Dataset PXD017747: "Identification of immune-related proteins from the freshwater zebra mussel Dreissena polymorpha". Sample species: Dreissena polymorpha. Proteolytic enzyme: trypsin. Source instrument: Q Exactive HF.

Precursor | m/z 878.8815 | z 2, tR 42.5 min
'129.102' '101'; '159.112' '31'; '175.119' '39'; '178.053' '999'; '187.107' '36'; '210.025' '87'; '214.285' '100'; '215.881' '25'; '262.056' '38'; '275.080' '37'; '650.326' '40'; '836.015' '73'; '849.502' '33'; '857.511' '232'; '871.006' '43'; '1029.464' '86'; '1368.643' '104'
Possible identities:
- NC[Carbamidomethyl]NPEIYSEPAGYSR (high)
Elemental formula: C74H109N21O27S
Mass error: -2.2 ppm
Bonds covered: 5 of 14
Labelled peaks: 175.119 -> y1, 275.080 -> b2, 650.326 -> y6, 1029.464 -> y9, 1368.643 -> y12